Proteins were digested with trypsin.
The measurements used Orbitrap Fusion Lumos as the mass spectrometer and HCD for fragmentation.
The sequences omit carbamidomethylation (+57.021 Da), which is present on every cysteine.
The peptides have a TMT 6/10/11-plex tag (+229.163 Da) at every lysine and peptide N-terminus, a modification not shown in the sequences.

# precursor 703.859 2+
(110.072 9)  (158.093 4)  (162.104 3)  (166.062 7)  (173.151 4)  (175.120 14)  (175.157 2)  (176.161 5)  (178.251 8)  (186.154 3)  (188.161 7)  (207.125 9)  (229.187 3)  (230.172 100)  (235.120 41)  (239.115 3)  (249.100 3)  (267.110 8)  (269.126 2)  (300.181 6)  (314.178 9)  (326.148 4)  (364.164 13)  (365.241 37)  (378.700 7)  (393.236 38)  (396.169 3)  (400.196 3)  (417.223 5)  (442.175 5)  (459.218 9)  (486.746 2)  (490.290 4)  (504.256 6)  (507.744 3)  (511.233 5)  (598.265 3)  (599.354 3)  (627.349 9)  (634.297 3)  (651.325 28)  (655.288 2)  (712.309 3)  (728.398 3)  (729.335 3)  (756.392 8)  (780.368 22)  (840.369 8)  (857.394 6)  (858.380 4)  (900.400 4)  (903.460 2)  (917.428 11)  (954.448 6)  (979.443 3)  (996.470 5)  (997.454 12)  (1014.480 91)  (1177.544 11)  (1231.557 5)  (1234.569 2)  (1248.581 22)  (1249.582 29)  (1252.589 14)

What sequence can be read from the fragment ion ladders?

Precursor m/z = 703.859, charge = 2+, neutral mass = 1405.703 Da.

y ions, from the C-terminus, starting at water plus a proton (19.018):
y1 175.120: +156.102 = R
y(n) 417.223: +242.103 = possibly N + Q
y(n) 504.256: +87.033 = S
y(n) 651.325: +147.069 = F
y(n) 780.368: +129.043 = E
y(n) 917.428: +137.060 = H
y(n) 1014.480: +97.052 = P
Last y ion to MH+: 392.23 = Y with the terminal +229.16

The b series is read from the N-terminus and starts from a proton (1.007):
b1 393.236: +392.229 = Y with the terminal +229.16
b2 490.290: +97.054 = P
b3 627.349: +137.059 = H
b4 756.392: +129.043 = E
b5 903.460: +147.068 = F

What the steps support is YPHEFS[242.103 Da]R; they leave the rest open.

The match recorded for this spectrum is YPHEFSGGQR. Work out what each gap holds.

242.103 = GGQ (calculated 242.102)
The whole peptide comes to 1405.694 Da, against 1405.703 measured.

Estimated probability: 99%
Peak identities:
m/z 230.17: whole tag
m/z 1014.48: y9
m/z 235.12: int PH
m/z 393.24: b1
m/z 365.24: a1
m/z 651.33: y6
m/z 780.37: y7
m/z 175.12: y1
m/z 364.16: int PHE
m/z 997.45: y9-NH3
m/z 917.43: y8
m/z 207.13: int PH-CO
m/z 110.07: immonium H
m/z 627.35: b3
m/z 459.22: y8²⁺
m/z 756.39: b4
m/z 267.11: int HE
m/z 504.26: y5
m/z 996.47: y9-H2O
m/z 417.22: y4
m/z 511.23: int PHEF
m/z 158.09: y1-NH3
m/z 900.40: y8-NH3
m/z 490.29: b2
m/z 598.27: int PHEFS
m/z 507.74: y9²⁺
m/z 634.30: y6-NH3
m/z 400.20: y4-NH3
m/z 239.12: int HE-CO
m/z 599.35: a3
m/z 249.10: int HE-H2O
m/z 728.40: a4
m/z 655.29: int PHEFSG
m/z 486.75: b6-H2O²⁺
m/z 903.46: b5